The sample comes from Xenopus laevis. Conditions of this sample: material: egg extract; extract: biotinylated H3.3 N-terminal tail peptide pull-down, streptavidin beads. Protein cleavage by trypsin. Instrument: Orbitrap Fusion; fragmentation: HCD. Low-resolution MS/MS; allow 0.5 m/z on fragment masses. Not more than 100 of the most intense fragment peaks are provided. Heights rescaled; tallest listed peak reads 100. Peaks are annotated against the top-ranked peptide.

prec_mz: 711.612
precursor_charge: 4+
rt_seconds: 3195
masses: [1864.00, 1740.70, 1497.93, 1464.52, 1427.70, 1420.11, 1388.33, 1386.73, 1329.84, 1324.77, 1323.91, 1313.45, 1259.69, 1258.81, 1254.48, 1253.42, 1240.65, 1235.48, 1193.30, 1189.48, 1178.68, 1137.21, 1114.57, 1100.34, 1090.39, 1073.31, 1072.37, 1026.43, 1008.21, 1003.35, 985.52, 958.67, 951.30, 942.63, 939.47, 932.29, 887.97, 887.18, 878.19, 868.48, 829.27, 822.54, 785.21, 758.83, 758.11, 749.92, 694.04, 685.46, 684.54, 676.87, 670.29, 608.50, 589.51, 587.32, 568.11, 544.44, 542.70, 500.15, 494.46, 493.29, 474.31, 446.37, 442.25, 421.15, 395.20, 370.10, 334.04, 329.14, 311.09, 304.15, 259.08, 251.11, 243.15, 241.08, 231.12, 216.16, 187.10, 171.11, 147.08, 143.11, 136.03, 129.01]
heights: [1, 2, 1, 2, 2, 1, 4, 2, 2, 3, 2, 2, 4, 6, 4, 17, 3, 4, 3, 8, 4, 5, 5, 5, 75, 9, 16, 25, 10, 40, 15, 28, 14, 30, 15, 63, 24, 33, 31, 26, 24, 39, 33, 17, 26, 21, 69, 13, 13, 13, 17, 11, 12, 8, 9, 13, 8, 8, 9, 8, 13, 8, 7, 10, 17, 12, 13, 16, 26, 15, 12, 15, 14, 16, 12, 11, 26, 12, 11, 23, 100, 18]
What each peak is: 147.08: y1+; 544.44: y4+; 985.52: y8+; 493.29: y8++; 1114.57: y9+; 608.50: y10++; 1329.84: y11+; 1386.73: y12+; 694.04: y12++; 822.54: y14++; 887.18: y15++; 951.30: y16++; 1008.21: y17++; 1072.37: y18++; 1137.21: y19++; 758.83: y19+++; 329.14: b3+; 442.25: b4+; 829.27: b7+; 129.01: y1-H2O+; 878.19: y15-H2O++; 311.09: b3-H2O+; 758.11: y13++ or b13++; 942.63: b8+ or y16-H2O++
Suggested sequence: ISQLEEELEEEQGNTELVNDRLKK (99%)
Modifications: none | Calculated mass: 2842.4196 Da | Source protein: Myosin-9 (myh9.S, A0A1L8GGP5) | Position in protein: 1731-1754 | Species: Xenopus laevis